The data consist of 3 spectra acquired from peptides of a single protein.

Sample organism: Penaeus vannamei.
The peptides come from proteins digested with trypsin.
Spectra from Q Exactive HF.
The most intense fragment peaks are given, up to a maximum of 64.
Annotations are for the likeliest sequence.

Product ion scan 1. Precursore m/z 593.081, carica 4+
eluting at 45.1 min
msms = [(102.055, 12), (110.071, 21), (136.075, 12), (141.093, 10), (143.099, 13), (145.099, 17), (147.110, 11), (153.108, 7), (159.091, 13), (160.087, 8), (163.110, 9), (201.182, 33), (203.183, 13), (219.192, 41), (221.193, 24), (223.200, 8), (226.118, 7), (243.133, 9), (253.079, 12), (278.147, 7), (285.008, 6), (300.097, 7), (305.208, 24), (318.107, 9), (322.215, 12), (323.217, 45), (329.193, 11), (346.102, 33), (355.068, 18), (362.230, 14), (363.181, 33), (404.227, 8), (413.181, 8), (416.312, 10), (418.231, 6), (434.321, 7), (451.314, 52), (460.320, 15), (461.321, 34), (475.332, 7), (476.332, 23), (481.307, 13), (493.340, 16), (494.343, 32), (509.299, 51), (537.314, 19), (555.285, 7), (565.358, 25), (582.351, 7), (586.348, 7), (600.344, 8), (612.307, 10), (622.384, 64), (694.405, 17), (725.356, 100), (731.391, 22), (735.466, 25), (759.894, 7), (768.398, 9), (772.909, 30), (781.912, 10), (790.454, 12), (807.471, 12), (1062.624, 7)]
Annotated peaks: 451.31: y1 | 565.36: y2 | 694.41: y3 | 768.40: y11 2+ | 362.23: b1 | 509.30: b2 | 622.38: b3 | 735.47: b4 | 1062.62: b8 | 600.34: b9 2+ | 731.39: b11 2+ | 781.91: b12 2+ | 790.45: y4-NH3 | 772.91: b12-H2O 2+ | 481.31: a2 | 102.06: Imm-E | 110.07: Imm-H
Proposed peptide: (itraq8)-GFLIVGGNHFDTIENK(itraq8)
Posterior probability: 99%

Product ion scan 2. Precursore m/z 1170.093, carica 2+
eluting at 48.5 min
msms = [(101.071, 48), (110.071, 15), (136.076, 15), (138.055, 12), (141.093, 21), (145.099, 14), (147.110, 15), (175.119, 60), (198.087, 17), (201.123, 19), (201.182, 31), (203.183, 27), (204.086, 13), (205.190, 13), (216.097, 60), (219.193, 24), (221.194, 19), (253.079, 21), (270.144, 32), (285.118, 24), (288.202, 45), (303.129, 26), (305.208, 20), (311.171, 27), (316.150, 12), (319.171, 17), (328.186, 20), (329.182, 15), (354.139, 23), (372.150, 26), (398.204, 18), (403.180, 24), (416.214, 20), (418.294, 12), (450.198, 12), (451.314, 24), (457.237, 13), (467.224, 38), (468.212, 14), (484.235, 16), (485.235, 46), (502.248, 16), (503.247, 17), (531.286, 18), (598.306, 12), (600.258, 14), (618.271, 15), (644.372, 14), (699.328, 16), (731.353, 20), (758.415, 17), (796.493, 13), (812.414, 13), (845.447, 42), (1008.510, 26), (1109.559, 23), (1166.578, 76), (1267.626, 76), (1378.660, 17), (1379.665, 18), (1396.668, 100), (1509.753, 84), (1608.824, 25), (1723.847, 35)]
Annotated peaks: 175.12: y1 | 288.20: y2 | 531.29: y4 | 644.37: y5 | 758.42: y6 | 845.45: y7 | 1008.51: y8 | 1109.56: y9 | 1166.58: y10 | 1267.63: y11 | 1396.67: y12 | 1509.75: y13 | 1608.82: y14 | 1723.85: y15 | 201.12: b2 | 329.18: b3 | 416.21: b4 | 503.25: b5 | 731.35: b7 | 1378.66: y12-H2O | 311.17: b3-H2O | 398.20: b4-H2O | 485.24: b5-H2O | 812.41: b8-H2O | 198.09: int SQ-H2O | 216.10: int SQ | 285.12: int SQS-H2O | 303.13: int SQS | 316.15: int SID | 328.19: int IDV | 403.18: int SSID | 101.07: Imm-Q | 136.08: Imm-Y | 1379.67: y12-H2O isotope
Proposed peptide: ISQSSIDVIETGTYSNLNELR
Posterior probability: 99%

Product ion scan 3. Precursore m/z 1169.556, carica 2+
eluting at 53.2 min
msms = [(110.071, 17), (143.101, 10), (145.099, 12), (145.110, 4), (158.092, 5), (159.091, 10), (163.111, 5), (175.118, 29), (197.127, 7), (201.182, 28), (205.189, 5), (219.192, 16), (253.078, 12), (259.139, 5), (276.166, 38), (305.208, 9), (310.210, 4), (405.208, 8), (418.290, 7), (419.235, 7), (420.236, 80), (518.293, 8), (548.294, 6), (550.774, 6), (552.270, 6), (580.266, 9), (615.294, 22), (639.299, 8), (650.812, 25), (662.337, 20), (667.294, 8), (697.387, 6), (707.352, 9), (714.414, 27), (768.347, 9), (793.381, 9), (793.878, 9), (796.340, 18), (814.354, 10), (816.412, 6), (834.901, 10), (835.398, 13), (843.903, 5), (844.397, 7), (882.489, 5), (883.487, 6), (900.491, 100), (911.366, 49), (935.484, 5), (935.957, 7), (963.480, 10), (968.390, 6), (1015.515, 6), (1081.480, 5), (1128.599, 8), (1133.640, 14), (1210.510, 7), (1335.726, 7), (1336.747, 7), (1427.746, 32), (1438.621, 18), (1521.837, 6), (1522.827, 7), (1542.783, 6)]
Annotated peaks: 175.12: y1 | 276.17: y2 | 405.21: y3 | 518.29: y4 | 714.41: y6 | 900.49: y7 | 1015.52: y8 | 1128.60: y9 | 1427.75: y12 | 1542.78: y13 | 420.24: b1 | 580.27: b2 | 667.29: b3 | 796.34: b4 | 911.37: b5 | 968.39: b6 | 1081.48: b7 | 1210.51: b8 | 1438.62: b10 | 158.09: y1-NH3 | 259.14: y2-NH3 | 697.39: y6-NH3 | 882.49: y7-H2O | 552.27: a2 | 639.30: a3 | 768.35: a4 | 197.13: int PV | 310.21: int PVI | 159.09: Imm-W | 305.21: intact tag
Proposed peptide: (itraq8)-DC(cam)SEN(deam)GLELDWPVIETR
Posterior probability: 99%

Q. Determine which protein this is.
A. Uncharacterized protein (C7M84_024192, A0A423U1P7).

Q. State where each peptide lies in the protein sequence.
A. DCSENGLELDWPVIETR (72-88), ISQSSIDVIETGTYSNLNELR (145-165), GFLIVGGNHFDTIENK (277-292).

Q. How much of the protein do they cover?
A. 54 of 461 residues, which is 12%.